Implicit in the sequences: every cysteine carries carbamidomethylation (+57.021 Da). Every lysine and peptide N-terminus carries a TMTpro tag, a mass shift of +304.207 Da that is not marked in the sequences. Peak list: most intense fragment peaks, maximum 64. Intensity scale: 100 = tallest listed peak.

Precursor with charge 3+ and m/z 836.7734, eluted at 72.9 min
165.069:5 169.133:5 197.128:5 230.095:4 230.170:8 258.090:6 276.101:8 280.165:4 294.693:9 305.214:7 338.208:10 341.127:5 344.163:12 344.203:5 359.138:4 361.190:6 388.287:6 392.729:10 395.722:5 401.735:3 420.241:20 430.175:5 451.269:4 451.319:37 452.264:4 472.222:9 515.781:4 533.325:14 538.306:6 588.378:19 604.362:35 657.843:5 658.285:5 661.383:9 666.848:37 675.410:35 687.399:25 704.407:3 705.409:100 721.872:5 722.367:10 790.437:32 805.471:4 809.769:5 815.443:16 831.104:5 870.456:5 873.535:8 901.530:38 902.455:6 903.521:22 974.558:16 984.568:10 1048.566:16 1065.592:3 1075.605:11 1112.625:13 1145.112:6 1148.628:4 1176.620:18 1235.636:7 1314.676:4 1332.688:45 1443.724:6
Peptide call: DLATPVM(ox)QPCTALDSHK
Confidence: almost certain, 99%
Elemental formula: C95[13C]14H180N24[15N]4O34S2; Monoisotopic mass: 2507.3009 Da; Precursor mass error: -1.0 ppm; Explained intensity: 89%; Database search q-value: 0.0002; Species: Homo sapiens; Precursor neutral mass: 2507.298 Da; Order not shown by the fragments: P5-V6
Peak identities:
169.133,int. PV-CO
197.128,int. PV
230.095,int. PC-CO
258.090,int. PC
276.101,int. M(ox)Q
294.693,y2^2+
305.214,cleaved tag
338.208,y3^2+
341.127,int. PCT-H2O
344.163,int. PVM(ox)
359.138,int. PCT
395.722,y4^2+
420.241,b1
430.175,int. PCTA
451.319,y1
452.264,y5^2+
472.222,int. PVM(ox)Q
533.325,b2
538.306,y7^2+
588.378,y2
604.362,b3
657.843,y9-H2O^2+
658.285,int. PCTALD
666.848,y9^2+
675.410,y3
687.399,b4-H2O
705.409,b4
721.872,y10-H2O^2+
722.367,y10-NH3^2+
790.437,y4
815.443,parent-CH4SO^3+
831.104,parent-NH3^3+
870.456,y13-CH4SO^2+
873.535,a6
901.530,b6
902.455,y13^2+
903.521,y5
974.558,y6
984.568,b7-CH4SO
1048.566,b7
1075.605,y7
1112.625,b8-CH4SO
1148.628,a8
1176.620,b8
1235.636,y8
1314.676,y9-H2O
1332.688,y9
1443.724,y10-NH3

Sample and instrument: The material is from Homo sapiens. Experimental condition: strain: GSC456; material: glioblastoma stem cells; health: glioblastoma; fraction: 04. Digested with trypsin. Data were collected with HCD fragmentation on Orbitrap Fusion Lumos.